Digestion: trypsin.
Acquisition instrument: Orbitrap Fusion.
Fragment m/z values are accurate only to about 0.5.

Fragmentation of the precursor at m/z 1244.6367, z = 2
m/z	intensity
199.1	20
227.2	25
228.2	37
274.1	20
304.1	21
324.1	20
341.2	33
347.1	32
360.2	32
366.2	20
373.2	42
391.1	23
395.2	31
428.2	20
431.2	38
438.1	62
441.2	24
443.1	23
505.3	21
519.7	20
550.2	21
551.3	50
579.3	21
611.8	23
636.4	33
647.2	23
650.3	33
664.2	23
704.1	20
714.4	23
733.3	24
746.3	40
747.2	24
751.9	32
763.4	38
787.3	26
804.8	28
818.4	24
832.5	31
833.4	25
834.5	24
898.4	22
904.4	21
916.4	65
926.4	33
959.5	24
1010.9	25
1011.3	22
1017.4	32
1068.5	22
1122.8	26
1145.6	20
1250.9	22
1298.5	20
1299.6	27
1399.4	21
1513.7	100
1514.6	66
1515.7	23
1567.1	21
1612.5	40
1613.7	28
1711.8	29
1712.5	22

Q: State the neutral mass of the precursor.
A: Neutral mass: 2487.259 Da; formula: (m/z − 1.00728) × 2.

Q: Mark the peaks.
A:
1513.7  y15
1514.6  y15 M+1
916.4  y8
431.2  y4
341.2  b3
650.3  y12(2+)
360.2  y3
1711.8  y17
787.3  y7
227.2  b2
647.2  b5-NH3
664.2  b5
898.4  y8-H2O
199.1  a2
324.1  b3-NH3
1298.5  y12

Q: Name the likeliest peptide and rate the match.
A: LINYC(+57.02)LVVGGTGPLDEWGIAGQR (prob. 0.99)